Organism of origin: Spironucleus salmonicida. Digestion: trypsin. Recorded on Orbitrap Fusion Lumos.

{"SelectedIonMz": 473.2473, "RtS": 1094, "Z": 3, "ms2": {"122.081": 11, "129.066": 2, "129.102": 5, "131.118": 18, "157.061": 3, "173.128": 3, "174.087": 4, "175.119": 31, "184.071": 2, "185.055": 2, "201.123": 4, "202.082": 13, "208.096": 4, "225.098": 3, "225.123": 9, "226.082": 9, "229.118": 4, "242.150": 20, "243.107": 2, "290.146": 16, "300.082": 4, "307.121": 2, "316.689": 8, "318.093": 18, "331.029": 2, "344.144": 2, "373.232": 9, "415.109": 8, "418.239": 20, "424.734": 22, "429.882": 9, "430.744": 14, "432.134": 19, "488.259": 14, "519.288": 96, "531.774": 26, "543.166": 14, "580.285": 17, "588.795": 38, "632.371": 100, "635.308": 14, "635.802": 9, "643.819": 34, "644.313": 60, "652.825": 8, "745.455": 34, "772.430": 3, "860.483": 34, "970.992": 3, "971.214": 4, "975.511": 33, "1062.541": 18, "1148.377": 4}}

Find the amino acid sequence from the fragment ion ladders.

Precursor m/z = 473.2473, charge = 3+, neutral mass = 1416.720 Da.

y ladder, read from the C-terminal end, beginning with water plus a proton (19.018):
y1 175.119: +156.101 = R
y2 290.146: +115.027 = D
y3 418.239: +128.093 = K
y4 519.288: +101.049 = T
y5 632.371: +113.083 = L/I
y6 745.455: +113.084 = L/I
y7 860.483: +115.028 = D
y8 975.511: +115.028 = D
y9 1062.541: +87.030 = S
Interval from the last y ion to the full peptide (MH+): 355.19 = an unassigned stretch

Combined: [355.19]SDDLLTKDR. These steps give only the mass of each gap. I and L are not distinguished.

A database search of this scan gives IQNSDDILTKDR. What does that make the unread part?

355.19: IQN, 355.186 by calculation
Its calculated mass is 1416.721 Da, and the precursor gives 1416.720.

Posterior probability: 0.99
Peaks accounted for: 174.087 internal-NS-CO; 175.119 y1; 184.071 internal-NS-H2O; 201.123 internal-DI-CO; 202.082 internal-NS; 225.123 b2-NH3; 229.118 internal-DI; 242.150 b2; 243.107 internal-QN; 290.146 y2; 300.082 internal-SDD-H2O; 316.689 y5 2+; 318.093 internal-SDD; 344.144 internal-DDI; 373.232 y6 2+; 418.239 y3; 430.744 y7 2+; 432.134 internal-NSDD; 488.259 y8 2+; 519.288 y4; 531.774 y9 2+; 580.285 y10-NH3 2+; 588.795 y10 2+; 632.371 y5; 643.819 y11-H2O 2+; 644.313 y11-NH3 2+; 652.825 y11 2+; 745.455 y6; 860.483 y7; 975.511 y8; 1062.541 y9